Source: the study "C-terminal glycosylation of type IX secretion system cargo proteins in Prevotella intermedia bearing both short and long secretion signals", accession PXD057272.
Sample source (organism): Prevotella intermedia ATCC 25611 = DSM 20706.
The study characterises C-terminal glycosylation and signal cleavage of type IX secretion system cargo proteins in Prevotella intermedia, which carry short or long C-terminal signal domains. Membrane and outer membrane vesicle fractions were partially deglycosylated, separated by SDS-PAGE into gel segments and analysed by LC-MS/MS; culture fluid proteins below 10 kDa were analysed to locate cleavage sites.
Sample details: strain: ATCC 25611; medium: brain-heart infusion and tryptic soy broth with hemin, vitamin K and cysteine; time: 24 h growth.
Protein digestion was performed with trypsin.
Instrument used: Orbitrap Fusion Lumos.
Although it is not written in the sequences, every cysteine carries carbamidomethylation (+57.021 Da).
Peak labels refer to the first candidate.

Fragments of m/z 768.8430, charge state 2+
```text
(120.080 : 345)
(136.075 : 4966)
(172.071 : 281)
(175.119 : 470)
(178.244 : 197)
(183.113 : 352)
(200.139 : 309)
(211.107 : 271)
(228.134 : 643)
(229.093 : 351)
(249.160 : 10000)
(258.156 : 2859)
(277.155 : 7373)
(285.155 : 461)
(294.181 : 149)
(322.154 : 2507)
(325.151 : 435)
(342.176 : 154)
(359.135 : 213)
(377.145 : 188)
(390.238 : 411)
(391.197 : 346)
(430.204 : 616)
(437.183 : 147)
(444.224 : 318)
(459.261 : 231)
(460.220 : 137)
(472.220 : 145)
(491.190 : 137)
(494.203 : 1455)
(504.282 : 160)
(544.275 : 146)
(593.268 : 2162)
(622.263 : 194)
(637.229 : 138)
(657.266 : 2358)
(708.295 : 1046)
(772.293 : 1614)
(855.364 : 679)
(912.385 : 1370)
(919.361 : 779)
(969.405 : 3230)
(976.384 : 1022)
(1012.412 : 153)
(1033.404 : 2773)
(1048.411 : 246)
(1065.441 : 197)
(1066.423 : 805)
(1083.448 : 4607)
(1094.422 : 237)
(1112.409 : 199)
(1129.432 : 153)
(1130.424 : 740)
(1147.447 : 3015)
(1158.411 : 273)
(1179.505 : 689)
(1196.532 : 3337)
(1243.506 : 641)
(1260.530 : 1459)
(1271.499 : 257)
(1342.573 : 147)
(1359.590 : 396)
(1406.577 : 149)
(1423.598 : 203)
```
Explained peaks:
175.119 y1
322.154 y2
437.183 y3
494.203 y4
657.266 y5
772.293 y6
919.361 y7
976.384 y8
1033.404 y9
1147.447 y10
1260.530 y11
1423.598 y12
277.155 b2
390.238 b3
504.282 b4
258.156 y2-CH4SO
430.204 y4-CH4SO
593.268 y5-CH4SO
708.295 y6-CH4SO
855.364 y7-CH4SO
912.385 y8-CH4SO
969.405 y9-CH4SO
1083.448 y10-CH4SO
1129.432 y10-H2O
1130.424 y10-NH3
1196.532 y11-CH4SO
1243.506 y11-NH3
622.263 y11-NH3^2+
1359.590 y12-CH4SO
1406.577 y12-NH3
544.275 b5-NH3
249.160 a2
172.071 int. NG
200.139 int. LN-CO
228.134 int. LN
229.093 int. NGG
285.155 int. LNG
342.176 int. LNGG
377.145 int. GGFD
391.197 int. YLN
120.080 Imm-F
136.075 Imm-Y
Match: IYLNGGFDYGDM(ox)R
Reliability: near certain
Theoretical neutral mass: 1535.6715 Da
Share of listed intensity explained: 92%
Bonds covered: 12 of 12
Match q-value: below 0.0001
Residues the ladder does not order: none